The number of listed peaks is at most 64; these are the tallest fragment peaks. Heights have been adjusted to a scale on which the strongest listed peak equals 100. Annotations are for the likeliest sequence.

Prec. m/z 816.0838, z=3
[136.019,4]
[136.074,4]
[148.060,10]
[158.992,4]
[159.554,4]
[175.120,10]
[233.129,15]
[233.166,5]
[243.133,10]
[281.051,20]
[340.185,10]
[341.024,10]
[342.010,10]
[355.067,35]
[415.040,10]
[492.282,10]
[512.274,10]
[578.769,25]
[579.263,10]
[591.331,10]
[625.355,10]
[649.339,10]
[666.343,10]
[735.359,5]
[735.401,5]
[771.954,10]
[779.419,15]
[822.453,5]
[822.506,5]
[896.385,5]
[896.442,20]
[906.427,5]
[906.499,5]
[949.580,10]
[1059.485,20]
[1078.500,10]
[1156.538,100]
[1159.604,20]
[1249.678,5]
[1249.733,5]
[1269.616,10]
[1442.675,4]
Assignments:
- 1156.538: y9
- 578.769: y9++
- 896.442: y7
- 1059.485: y8
- 1159.604: b10-H2O
- 779.419: b6
- 175.120: y1
- 243.133: y4-NH3++
- 340.185: internal ELP
- 666.343: b5
- 1269.616: y10
- 136.074: imm(Y)
First choice: LYFLELPDSVIPYAC(cam)YDVIR
Estimated confidence: 90%
Other contenders: none in contention
Mods: carbamidomethylation on C15
Molecular formula: C116H172N24O32S
Monoisotopic mass: 2445.2290 Da
Precursor mass error: +0.2 ppm
Bond coverage: 7 of 19
Precursor neutral mass: 2445.230 Da
Order not shown by the fragments: L1-E5, P7-V10, A14-I19

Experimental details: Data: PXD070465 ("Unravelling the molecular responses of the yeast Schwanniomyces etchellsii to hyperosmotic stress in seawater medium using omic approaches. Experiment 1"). Sample details: organism: Schwanniomyces etchellsii; strain: CECT 11406; material: yeast cells. The peptides result from digestion with trypsin. These spectra were measured on TripleTOF 6600+.